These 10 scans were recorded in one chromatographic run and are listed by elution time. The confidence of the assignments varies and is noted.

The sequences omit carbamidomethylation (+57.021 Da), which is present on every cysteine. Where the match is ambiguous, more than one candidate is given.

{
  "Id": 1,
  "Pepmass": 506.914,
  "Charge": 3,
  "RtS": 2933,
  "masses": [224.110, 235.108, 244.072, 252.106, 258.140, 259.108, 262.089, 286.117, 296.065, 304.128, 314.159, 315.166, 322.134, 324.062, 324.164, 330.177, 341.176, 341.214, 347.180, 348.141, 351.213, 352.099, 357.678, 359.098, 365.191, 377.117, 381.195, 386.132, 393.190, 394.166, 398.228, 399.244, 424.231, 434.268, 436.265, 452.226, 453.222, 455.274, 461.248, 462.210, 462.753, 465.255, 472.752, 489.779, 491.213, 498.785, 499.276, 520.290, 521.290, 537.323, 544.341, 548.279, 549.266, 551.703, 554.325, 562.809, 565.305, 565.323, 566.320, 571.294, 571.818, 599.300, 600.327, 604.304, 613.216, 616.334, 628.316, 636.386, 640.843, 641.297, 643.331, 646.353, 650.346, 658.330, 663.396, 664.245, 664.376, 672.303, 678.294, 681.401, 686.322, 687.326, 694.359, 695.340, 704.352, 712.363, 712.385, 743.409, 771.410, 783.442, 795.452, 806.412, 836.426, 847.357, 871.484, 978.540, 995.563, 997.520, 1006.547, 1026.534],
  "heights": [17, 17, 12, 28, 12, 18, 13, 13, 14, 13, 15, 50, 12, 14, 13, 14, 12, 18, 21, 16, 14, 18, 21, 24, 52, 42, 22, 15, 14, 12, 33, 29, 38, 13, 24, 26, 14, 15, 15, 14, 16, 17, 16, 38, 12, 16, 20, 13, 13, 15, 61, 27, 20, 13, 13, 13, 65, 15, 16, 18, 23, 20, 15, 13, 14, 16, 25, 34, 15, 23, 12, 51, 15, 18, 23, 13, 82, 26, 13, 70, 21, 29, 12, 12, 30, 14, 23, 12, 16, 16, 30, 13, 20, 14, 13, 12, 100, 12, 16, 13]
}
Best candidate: ECSFSLNHLVQGK 99%
Modified residues: only the fixed ones; Elemental formula: C65H103N19O21S; Monoisotopic mass: 1517.7297 Da; Share of listed intensity explained: 32%; Bond coverage: 6 of 12; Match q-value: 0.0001
Ion assignments:
- y(9), 995.56
- y(6)-NH3, 664.38
- y(6), 681.40
- y(5), 544.34
- internal LNH, 365.19
- y(3)-NH3, 315.17
- b(3), 377.12
- y(9)-NH3^2, 489.78
- y(7)^2, 398.23
- y(7), 795.45
- internal SLNH, 452.23
- b(3)-H2O, 359.10
- y(10)^2, 571.82
- b(12)-NH3^2, 678.29
- a(2), 262.09
- y(10)-H2O^2, 562.81
- y(12)^2, 695.34
- y(9)-NH3, 978.54

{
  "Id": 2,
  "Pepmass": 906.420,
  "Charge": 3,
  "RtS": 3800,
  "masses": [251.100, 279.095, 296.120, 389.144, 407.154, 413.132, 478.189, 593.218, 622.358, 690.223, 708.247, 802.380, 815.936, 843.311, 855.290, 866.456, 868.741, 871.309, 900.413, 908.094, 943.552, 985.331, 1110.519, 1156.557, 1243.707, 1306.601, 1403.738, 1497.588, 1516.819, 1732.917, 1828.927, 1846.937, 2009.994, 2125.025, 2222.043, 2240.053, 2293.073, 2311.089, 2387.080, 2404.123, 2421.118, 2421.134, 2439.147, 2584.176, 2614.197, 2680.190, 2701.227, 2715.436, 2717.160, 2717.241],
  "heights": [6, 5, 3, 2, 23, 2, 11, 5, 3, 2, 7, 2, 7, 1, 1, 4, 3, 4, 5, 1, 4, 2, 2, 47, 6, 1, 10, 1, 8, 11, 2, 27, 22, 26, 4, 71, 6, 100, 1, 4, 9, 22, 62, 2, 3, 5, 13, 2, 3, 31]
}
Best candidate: DYQADDYDTNLCSGRPVSGLTTLR 99%
Modified residues: only the fixed ones; Elemental formula: C113H177N33O43S; Monoisotopic mass: 2716.2399 Da; Share of listed intensity explained: 80%; Bond coverage: 12 of 23; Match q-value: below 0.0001
Ion assignments:
- y(21), 2311.09
- y(20), 2240.05
- y(22), 2439.15
- parent, 2717.24
- y(17), 1846.94
- y(19), 2125.03
- b(3), 407.15
- y(18), 2009.99
- y(22)-H2O, 2421.13
- b(4), 478.19
- y(13), 1403.74
- y(14), 1516.82
- b(6), 708.25
- y(15)^2, 815.94
- y(21)-H2O, 2293.07
- y(12), 1243.71
- a(2), 251.10
- b(5), 593.22
- parent-H2O^3, 900.41
- b(2), 279.10
- b(7), 871.31
- y(9), 943.55
- y(16)^2, 866.46
- y(20)-H2O, 2222.04
- y(12)^2, 622.36
- y(17)-H2O, 1828.93
- b(3)-H2O, 389.14
- a(7), 843.31

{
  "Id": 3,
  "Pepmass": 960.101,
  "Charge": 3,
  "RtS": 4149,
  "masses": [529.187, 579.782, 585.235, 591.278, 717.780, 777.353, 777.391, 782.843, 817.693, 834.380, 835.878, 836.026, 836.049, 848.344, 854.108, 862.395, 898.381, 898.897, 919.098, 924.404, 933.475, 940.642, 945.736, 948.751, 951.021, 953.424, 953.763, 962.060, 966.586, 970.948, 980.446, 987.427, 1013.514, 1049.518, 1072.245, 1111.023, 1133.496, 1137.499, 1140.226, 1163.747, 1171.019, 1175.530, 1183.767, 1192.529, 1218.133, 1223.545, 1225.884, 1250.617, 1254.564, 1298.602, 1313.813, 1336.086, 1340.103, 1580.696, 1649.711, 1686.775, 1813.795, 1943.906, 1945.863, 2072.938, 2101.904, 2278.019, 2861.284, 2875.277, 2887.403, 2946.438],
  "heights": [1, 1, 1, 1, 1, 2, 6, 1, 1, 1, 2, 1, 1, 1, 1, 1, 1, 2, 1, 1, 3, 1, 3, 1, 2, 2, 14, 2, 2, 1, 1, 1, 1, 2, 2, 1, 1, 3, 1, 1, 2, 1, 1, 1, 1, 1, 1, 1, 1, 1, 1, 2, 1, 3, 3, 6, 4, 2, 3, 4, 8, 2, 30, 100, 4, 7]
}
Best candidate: QAECLGFEKEPQYSYDGVTELCVR 90%
Modified residues: only the fixed ones; Elemental formula: C124H188N32O43S2; Monoisotopic mass: 2877.2949 Da; Share of listed intensity explained: 17%; Bond coverage: 8 of 23; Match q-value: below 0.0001
Ion assignments:
- b(18), 2101.90
- y(14), 1686.78
- y(6), 777.39
- b(15)-NH3, 1813.80
- y(17), 2072.94
- b(13), 1580.70
- b(14)-H2O, 1649.71
- y(8), 933.48
- y(16), 1943.91
- b(5)-NH3, 585.24
- b(10), 1192.53
- y(11), 1298.60
- b(14)^2, 834.38
- y(22)^2, 1340.10

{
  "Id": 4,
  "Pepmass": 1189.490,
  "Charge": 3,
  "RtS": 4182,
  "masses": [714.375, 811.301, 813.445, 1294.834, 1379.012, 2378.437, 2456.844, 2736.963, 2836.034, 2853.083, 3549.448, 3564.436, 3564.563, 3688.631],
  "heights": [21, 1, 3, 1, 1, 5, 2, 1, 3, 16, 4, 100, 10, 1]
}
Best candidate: DGKGDACDEDADSDGISNDQDNCWLVPNIDQK 60%
Ion assignments:
- y(6), 714.38
- b(26), 2853.08
- y(7), 813.45
- b(26)-NH3, 2836.03
- b(16)^2, 811.30
- b(25)-NH3, 2736.96

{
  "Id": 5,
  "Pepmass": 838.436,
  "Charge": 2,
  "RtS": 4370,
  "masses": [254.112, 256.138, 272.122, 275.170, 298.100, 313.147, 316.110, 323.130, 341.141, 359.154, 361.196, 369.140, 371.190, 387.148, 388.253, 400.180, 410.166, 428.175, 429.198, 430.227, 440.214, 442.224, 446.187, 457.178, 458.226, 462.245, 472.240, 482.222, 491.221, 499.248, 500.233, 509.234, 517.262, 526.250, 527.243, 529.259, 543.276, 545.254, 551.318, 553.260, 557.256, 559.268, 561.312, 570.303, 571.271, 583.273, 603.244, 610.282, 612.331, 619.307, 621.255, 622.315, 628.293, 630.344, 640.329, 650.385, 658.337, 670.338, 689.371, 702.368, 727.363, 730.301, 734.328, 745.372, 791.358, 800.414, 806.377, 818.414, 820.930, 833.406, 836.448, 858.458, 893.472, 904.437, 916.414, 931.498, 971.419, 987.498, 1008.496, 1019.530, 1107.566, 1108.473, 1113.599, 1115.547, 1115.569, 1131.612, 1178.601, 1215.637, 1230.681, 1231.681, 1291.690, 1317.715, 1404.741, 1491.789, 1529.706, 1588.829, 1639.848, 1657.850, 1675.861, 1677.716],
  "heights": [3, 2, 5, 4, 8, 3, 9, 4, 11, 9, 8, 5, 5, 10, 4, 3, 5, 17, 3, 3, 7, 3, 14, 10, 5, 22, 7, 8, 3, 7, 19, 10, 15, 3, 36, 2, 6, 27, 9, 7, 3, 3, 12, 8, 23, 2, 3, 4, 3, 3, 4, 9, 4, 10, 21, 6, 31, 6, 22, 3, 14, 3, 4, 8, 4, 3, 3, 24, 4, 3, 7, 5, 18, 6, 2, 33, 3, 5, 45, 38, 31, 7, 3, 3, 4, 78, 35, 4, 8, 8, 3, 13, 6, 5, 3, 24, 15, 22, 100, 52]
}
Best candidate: SPSSSVLSLEQVTWR 99%
Modified residues: none; Elemental formula: C73H118N20O25; Monoisotopic mass: 1674.8577 Da; Share of listed intensity explained: 52%; Bond coverage: 13 of 14; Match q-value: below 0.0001
Ion assignments:
- parent, 1675.86
- y(9), 1131.61
- b(6)-H2O, 527.24
- y(7), 931.50
- b(7), 658.34
- b(6), 545.25
- y(14), 1588.83
- y(6), 818.41
- y(5), 689.37
- y(3), 462.25
- b(7)-H2O, 640.33
- b(5)-H2O, 428.18
- a(6), 517.26
- b(8)-H2O, 727.36
- b(5), 446.19
- y(11), 1317.72
- y(4), 561.31
- b(4)-H2O, 341.14
- a(7), 630.34
- b(4), 359.15
- y(10) 13C, 1231.68
- y(10), 1230.68
- y(2), 361.20
- b(8), 745.37
- y(12), 1404.74
- b(9), 858.46
- internal SLEQ, 458.23
- b(10), 987.50
- internal LEQ, 371.19
- b(3), 272.12
- y(13), 1491.79
- y(9)-H2O, 1113.60
- b(11), 1115.55
- b(3)-H2O, 254.11
Probably mixed in: EADALAVDGGEVYIAGK, 2+, precursor 839.42. Ions: y(3) 275.17, b(3) 316.11, b(4) 387.15, y(4) 388.25, b(5) 500.23, y(5) 551.32, b(6) 571.27, y(6) 650.39, b(7) 670.34, y(8) 836.45, y(9) 893.47, y(10) 1008.50, y(11) 1107.57, y(12) 1178.60, y(13) 1291.69

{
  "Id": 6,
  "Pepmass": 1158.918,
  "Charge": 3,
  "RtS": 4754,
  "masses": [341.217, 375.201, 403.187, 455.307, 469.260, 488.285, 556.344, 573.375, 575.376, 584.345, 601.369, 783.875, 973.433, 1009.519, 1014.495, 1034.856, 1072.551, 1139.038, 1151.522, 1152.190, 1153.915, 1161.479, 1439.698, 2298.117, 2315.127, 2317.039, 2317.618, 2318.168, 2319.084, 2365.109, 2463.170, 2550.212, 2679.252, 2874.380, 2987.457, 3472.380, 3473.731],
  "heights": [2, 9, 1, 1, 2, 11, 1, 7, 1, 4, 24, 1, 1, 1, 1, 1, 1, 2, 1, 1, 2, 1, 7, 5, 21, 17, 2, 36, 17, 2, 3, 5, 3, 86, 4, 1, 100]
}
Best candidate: IFNLLPVQSVSSYPYTVEDQQECLHVRPR 90%
Modified residues: only the fixed ones; Elemental formula: C155H240N42O47S; Monoisotopic mass: 3473.7402 Da; Share of listed intensity explained: 41%; Bond coverage: 8 of 28; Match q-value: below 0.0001
Ion assignments:
- y(24), 2874.38
- b(5), 601.37
- b(4), 488.29
- b(3), 375.20
- a(5), 573.38
- y(21), 2550.21
- b(5)-NH3, 584.35
- y(25), 2987.46
- y(20), 2463.17
- internal NLL, 341.22
- y(7)^2, 469.26
- y(18)^2, 1139.04
- y(12)^2, 783.88

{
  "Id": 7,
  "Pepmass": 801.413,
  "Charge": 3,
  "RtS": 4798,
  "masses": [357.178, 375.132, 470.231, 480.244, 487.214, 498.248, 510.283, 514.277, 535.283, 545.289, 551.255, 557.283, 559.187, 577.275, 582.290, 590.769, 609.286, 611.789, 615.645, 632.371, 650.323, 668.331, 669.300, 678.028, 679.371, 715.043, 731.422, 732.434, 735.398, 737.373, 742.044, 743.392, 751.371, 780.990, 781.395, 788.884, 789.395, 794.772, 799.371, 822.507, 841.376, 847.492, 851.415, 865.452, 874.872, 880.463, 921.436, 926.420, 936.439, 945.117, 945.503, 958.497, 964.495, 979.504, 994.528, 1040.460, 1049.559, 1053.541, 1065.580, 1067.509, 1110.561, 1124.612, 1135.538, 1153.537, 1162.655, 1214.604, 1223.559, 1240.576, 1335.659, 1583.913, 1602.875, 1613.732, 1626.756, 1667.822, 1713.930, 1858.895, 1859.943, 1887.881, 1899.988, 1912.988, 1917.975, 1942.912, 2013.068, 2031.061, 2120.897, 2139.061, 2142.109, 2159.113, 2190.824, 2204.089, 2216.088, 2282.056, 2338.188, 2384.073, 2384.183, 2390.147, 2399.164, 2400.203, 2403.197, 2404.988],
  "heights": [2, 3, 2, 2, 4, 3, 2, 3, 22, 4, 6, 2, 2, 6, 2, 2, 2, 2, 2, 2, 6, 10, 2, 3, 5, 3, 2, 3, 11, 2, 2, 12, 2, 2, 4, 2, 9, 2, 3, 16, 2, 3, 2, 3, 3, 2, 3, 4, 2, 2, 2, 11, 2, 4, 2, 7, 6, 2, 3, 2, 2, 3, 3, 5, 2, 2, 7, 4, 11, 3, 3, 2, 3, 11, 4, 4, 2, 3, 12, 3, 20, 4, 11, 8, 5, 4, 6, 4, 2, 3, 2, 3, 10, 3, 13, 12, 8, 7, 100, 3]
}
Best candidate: HSSAVSVEENISISNISIPGFSK 90%
Modified residues: none; Elemental formula: C104H168N28O37; Monoisotopic mass: 2401.2125 Da; Share of listed intensity explained: 22%; Bond coverage: 8 of 22; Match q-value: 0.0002
Ion assignments:
- y(5), 535.28
- y(7), 735.40
- b(13)-H2O, 1335.66
- b(16), 1667.82
- b(7), 668.33
- b(12)-NH3, 1223.56
- b(10), 1040.46
- b(11)^2, 577.28
- b(7)-H2O, 650.32
- b(6)-H2O, 551.26
- y(10), 1049.56
- b(11), 1153.54
- b(12), 1240.58
- b(9), 926.42
- b(11)-H2O, 1135.54
- y(11), 1162.66
- y(9)-NH3, 945.50
- internal ENI, 357.18
- b(12)-H2O^2, 611.79
Probably mixed in: MNELGEEVKPHFMAIFSAVQK, 3+, precursor 802.40. Ions: b(3) 375.13, y(6) 679.37, y(14) 1602.88, b(14) 1613.73, y(17) 1917.98, y(18) 2031.06

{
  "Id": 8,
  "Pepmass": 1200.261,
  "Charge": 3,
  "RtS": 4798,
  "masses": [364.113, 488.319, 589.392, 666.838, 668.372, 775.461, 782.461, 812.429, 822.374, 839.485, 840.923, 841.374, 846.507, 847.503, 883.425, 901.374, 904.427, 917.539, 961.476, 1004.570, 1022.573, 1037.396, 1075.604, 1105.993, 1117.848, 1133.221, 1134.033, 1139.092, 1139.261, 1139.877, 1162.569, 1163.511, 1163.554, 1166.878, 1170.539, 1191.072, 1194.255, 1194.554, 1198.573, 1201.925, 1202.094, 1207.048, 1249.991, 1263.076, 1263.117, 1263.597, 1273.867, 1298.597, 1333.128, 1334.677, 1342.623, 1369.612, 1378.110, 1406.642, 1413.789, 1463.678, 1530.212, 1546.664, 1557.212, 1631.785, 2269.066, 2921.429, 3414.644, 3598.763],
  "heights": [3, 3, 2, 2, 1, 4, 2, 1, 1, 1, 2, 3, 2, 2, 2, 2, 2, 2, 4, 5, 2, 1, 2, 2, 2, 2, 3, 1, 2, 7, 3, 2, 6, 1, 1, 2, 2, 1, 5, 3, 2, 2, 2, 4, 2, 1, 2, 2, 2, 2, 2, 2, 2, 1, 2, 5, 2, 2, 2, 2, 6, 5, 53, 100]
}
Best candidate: IAPGPLMVSGVQHASSM[+15.9949]ELSEEGAEASAATSVTLVR 65% or IAPGPLM[+15.9949]VSGVQHASSMELSEEGAEASAATSVTLVR 25%
Ion assignments (top candidate):
- parent, 3598.76
- y(34), 3414.64
- y(10), 1004.57
- y(7), 775.46
- b(19)^2, 961.48
- b(22)^2, 1134.03
- internal SM[+15.9949]E, 364.11
- y(35)^3, 1162.57
- y(4), 488.32
- b(11), 1022.57
- parent-H2O^3, 1194.26
- b(27)-NH3^2, 1333.13
- y(11), 1075.60
- y(8), 846.51
- y(9), 917.54

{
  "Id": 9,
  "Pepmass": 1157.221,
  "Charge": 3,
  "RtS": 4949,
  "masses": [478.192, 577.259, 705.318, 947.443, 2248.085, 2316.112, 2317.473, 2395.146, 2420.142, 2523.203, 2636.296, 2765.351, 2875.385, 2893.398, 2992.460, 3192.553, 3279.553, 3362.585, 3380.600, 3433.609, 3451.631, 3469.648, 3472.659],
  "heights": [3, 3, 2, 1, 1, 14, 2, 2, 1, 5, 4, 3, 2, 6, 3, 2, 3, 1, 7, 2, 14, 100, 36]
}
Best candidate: YNAEVQELQFDATSQSHTIEKPFTITWNTA 90%
Modified residues: none; Elemental formula: C155H229N39O52; Monoisotopic mass: 3468.6474 Da; Share of listed intensity explained: 67%; Bond coverage: 11 of 29; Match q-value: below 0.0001
Ion assignments:
- parent, 3469.65
- b(29), 3380.60
- y(25), 2893.40
- y(22), 2523.20
- y(23), 2636.30
- b(4), 478.19
- b(5), 577.26
- b(28), 3279.55
- y(26), 2992.46
- y(21), 2395.15
- y(25)-H2O, 2875.39
- b(6), 705.32
- y(28), 3192.55
- b(8), 947.44
- b(29)-H2O, 3362.59
- b(21), 2420.14
- y(20), 2248.09

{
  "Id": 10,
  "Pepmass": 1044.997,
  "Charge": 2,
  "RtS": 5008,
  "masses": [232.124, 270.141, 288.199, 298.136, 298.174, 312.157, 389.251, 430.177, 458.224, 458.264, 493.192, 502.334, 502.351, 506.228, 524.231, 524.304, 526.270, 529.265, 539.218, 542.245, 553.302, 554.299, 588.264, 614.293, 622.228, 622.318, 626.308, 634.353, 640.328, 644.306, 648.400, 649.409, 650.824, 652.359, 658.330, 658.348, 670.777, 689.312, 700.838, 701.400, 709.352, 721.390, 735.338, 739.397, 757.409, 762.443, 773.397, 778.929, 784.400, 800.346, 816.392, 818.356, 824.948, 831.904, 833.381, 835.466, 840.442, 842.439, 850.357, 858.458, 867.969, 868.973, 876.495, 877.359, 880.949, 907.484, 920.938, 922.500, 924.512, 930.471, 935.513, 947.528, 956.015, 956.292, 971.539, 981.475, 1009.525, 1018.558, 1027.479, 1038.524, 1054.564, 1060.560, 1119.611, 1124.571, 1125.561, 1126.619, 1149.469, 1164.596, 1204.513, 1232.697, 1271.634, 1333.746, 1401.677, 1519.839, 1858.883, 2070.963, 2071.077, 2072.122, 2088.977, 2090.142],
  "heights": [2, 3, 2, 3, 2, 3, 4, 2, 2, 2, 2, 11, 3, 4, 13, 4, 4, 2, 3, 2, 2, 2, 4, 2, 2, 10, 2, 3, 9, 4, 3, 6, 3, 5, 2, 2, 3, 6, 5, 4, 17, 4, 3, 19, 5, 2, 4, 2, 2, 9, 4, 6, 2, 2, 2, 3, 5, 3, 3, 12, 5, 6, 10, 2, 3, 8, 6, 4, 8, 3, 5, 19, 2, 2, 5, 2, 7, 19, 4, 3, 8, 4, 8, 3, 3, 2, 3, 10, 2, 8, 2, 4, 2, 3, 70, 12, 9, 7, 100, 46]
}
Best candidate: ETPVDFEFDSSM[+15.9949]SVLTLR 99%
Modified residues: oxidation on M12; Elemental formula: C91H141N21O33S; Monoisotopic mass: 2087.9721 Da; Share of listed intensity explained: 39%; Bond coverage: 11 of 17; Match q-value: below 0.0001
Ion assignments:
- parent, 2088.98
- y(16), 1858.88
- b(5)-H2O, 524.23
- y(4), 502.33
- b(7)-H2O, 800.35
- y(9), 1009.53
- b(7), 818.36
- y(16)-H2O^2, 920.94
- b(6), 689.31
- y(12)^2, 700.84
- internal PVDFE, 588.26
- y(8), 922.50
- y(10)-CH4SO, 1060.56
- y(3), 389.25
- internal PVD, 312.16
- internal PVDFEF, 735.34
- y(7), 835.47
- b(10)-H2O, 1149.47
- y(10), 1124.57
- internal TPV, 298.17
- b(5), 542.25
- y(2), 288.20
- y(11), 1271.63
Probably mixed in: EILSQSVTLTAANNFQILK, 2+, precursor 1045.58. Ions: b(7) 757.41, b(8) 858.46, y(7) 876.50, y(8) 947.53, b(9) 971.54, y(10) 1119.61, y(11) 1232.70, y(12) 1333.75, y(14) 1519.84

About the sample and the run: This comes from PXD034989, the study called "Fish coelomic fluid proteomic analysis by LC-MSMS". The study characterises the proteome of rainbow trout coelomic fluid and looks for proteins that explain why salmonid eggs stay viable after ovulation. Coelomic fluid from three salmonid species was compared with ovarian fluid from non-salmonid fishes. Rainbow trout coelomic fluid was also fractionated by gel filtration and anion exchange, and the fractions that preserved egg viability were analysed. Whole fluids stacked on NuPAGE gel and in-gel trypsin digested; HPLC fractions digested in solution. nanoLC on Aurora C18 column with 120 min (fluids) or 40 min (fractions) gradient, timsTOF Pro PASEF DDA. The digestion used trypsin. Mass spectrometer: timsTOF Pro.